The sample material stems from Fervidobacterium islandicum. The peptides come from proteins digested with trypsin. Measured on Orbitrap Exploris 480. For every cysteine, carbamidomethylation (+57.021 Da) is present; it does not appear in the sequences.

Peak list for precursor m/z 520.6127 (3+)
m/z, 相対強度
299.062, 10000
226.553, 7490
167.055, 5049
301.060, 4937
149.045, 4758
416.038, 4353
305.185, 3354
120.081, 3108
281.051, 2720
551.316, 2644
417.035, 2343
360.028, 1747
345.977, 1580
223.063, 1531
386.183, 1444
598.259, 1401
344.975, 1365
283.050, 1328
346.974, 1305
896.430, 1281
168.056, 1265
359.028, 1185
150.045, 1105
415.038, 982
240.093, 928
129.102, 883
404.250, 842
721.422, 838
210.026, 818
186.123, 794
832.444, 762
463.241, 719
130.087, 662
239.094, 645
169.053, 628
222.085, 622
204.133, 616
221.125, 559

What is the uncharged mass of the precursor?
1558.816 Da; that is (m/z − 1.00728) times 3.

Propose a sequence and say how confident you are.
FTHPDLQGIFVTGK
Confidence: high

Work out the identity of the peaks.
305.19 y3 | 120.08 Imm-F | 551.32 y5 | 386.18 b3 | 598.26 b5 | 896.43 b8 | 129.10 y1-18 | 404.25 y4 | 721.42 y7 | 186.12 y2-18 | 832.44 y8-17 | 130.09 y1-17 | 204.13 y2 | 221.13 a2

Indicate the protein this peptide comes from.
S8 family serine peptidase (NA23_05775, A0AAI8CLQ9), residues 159 to 172.

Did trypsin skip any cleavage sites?
No missed cleavages.

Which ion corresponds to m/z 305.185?
Peak at m/z 305.185, assigned y3: the last 3 residues (TGK), charge 1+.

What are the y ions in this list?
y2, y3, y4, y5 and y7.